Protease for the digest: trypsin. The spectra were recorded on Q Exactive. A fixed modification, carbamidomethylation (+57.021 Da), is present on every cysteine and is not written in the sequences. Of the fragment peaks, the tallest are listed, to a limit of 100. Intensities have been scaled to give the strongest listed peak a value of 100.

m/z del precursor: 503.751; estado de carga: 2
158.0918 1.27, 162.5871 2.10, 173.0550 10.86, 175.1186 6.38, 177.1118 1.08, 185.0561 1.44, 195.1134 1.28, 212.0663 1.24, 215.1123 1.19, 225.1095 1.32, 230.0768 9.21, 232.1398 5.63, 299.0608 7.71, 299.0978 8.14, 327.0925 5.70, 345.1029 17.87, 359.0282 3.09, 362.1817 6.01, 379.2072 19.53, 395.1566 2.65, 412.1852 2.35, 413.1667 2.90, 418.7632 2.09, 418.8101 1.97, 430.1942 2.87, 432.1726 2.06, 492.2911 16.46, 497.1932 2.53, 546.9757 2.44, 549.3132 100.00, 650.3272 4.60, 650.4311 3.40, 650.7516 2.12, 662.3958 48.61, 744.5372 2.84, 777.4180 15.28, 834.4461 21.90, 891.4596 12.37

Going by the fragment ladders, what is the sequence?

The neutral mass is 1005.487 Da for the 2+ precursor at m/z 503.751.

The y ions, taken from the C-terminus, build up from water plus a proton (19.018):
y1 175.1186: +156.1008 = R
y2 232.1398: +57.0212 = G
y3 379.2072: +147.0674 = F
y4 492.2911: +113.0839 = L/I
y5 549.3132: +57.0221 = G
y6 662.3958: +113.0826 = L/I
y7 777.4180: +115.0222 = D
y8 834.4461: +57.0281 = G
y9 891.4596: +57.0135 = G
The gap from the last y ion to the whole peptide (MH+) is 115.04, which corresponds to maybe D

b series | from N-terminus | start H+ (1.007):
b2 173.0550: +172.0477 = a gap that fits D + G (order open)
b3 230.0768: +57.0218 = G
b4 345.1029: +115.0261 = D

So far the sequence reads <gap 115.04>GGDLGLFGR, with masses in place of the unread parts. I and L are not distinguished.

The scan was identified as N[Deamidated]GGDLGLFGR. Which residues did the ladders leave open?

Gap 115.04 -> N[Deamidated] (115.027)
The whole peptide comes to 1005.488 Da, against 1005.487 measured.

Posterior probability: 99%
Marked peaks: y1-17 = 158.0918, b2 = 173.0550, y1 = 175.1186, b3-18 = 212.0663, y2-17 = 215.1123, b3 = 230.0768, y2 = 232.1398, b4-18 = 327.0925, b4 = 345.1029, y3-17 = 362.1817, y3 = 379.2072, y4 = 492.2911, b6-18 = 497.1932, y5 = 549.3132, y6 = 662.3958, y7 = 777.4180, y8 = 834.4461, y9 = 891.4596